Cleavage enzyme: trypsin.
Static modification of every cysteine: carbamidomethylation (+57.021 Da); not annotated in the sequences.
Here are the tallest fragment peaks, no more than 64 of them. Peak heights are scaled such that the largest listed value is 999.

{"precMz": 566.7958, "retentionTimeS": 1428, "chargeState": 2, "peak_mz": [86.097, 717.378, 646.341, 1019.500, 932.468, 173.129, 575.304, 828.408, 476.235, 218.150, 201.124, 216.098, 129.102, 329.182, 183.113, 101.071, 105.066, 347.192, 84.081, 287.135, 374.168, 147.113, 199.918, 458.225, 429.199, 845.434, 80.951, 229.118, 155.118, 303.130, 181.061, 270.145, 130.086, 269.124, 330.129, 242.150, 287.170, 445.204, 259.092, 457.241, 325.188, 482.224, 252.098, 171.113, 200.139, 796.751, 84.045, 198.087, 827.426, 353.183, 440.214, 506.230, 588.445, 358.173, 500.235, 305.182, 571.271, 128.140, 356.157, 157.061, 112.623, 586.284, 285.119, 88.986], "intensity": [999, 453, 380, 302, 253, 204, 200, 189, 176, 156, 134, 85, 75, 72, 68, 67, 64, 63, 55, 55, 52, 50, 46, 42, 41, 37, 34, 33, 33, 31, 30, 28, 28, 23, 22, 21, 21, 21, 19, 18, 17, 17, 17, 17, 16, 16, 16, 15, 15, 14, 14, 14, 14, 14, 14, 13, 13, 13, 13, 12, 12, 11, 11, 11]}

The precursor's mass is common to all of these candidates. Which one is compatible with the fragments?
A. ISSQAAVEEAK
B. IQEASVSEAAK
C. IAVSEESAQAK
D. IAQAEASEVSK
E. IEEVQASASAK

A: ISSQAAVEEAK.

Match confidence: 99%
Marked peaks: 84.045 is imm E-H2O, 84.081 is imm K-NH3, 86.097 is imm L/I, 101.071 is imm Q, 129.102 is y1-H2O, 130.086 is y1-NH3, 147.113 is y1, 171.113 is int. AV, 173.129 is a2, 183.113 is b2-H2O, 198.087 is int. SQ-H2O, 200.139 is y2-H2O, 201.124 is b2, 216.098 is int. SQ, 218.150 is y2, 229.118 is int. VE, 242.150 is int. AAV, 259.092 is int. EE, 269.124 is int. SQA-H2O, 270.145 is b3-H2O, 285.119 is int. SSQ-H2O, 287.135 is int. SQA, 303.130 is int. SSQ, 329.182 is y3-H2O, 330.129 is int. EEA, 347.192 is y3, 358.173 is int. SQAA, 374.168 is int. SSQA, 429.199 is int. AVEE, 458.225 is y4-H2O, 476.235 is y4, 575.304 is y5, 646.341 is y6, 717.378 is y7, 827.426 is y8-H2O, 828.408 is y8-NH3, 845.434 is y8, 932.468 is y9, 1019.500 is y10